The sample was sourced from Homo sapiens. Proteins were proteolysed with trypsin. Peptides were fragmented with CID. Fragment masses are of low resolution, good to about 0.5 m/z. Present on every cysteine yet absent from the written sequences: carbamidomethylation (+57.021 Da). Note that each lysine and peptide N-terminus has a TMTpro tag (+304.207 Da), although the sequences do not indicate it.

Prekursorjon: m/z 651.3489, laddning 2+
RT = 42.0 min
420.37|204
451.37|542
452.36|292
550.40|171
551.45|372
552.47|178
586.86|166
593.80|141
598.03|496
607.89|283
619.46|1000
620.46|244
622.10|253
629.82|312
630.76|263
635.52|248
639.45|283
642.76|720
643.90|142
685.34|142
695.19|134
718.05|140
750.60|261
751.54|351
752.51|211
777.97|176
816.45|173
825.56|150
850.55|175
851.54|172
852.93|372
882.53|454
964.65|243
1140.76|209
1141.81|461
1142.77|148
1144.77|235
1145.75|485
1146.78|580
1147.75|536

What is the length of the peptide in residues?
A total of 8 residues.

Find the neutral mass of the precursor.
1300.683 Da, from (m/z − 1.00728) × 2.

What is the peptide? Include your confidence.
DMNSLVYR
Confidence: 90%

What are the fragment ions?
550.40 y4+ | 751.54 y6+ | 882.53 y7+ | 420.37 b1+ | 551.45 b2+ | 752.51 b4+ | 964.65 b6+ | 642.76 parent-H2O++ | 552.47 b2+ isotope

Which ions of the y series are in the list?
y4, y6 and y7.

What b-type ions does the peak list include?
b1, b2, b4 and b6.

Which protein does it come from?
Serine/threonine-protein kinase Nek4 (NEK4, P51957), residues 210 to 217.